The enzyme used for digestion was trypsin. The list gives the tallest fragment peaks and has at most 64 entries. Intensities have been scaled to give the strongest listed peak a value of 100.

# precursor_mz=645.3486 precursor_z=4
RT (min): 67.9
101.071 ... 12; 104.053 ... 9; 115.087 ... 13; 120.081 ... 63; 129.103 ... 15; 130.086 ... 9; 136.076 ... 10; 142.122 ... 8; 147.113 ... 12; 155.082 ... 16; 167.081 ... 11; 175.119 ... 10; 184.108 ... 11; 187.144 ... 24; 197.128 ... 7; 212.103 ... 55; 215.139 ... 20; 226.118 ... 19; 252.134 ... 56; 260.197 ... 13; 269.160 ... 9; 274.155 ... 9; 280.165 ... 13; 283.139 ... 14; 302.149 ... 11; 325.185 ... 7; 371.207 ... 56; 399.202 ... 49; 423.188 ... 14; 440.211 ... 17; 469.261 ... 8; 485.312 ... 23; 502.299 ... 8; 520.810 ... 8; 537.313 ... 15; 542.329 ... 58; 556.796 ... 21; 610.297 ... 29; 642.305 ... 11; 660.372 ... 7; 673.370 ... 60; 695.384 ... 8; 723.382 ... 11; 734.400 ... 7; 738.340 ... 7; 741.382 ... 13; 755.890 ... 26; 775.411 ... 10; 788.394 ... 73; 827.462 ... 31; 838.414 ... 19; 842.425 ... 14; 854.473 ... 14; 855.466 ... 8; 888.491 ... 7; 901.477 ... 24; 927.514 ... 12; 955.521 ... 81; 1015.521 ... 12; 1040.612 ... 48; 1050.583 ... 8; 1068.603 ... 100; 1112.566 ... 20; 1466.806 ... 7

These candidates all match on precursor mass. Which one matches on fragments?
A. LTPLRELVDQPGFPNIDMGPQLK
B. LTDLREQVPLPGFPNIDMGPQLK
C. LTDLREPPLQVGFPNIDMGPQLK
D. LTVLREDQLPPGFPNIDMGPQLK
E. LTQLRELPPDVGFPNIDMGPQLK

Select D (LTVLREDQLPPGFPNIDMGPQLK).

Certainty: 0.99
Peak identities:
immonium Q	101.071
immonium M	104.053
immonium F	120.081
y1-18	129.103
y1-17	130.086
y1	147.113
internal PG	155.082
internal PN-28	184.108
a2	187.144
b2-18	197.128
internal PN	212.103
b2	215.139
internal PQ	226.118
internal PPG	252.134
y2	260.197
internal GPQ	283.139
internal PGF	302.149
internal PNI	325.185
internal PPGF	399.202
internal PNID	440.211
b8-18^2+	469.261
y4	485.312
y5	542.329
y10^2+	556.796
internal PPGFPN	610.297
b12^2+	660.372
y6	673.370
y14^2+	755.890
y7	788.394
b7	827.462
y8	901.477
b8	955.521
y9	1015.521
a9	1040.612
b9-18	1050.583
b9	1068.603
y10	1112.566
b13	1466.806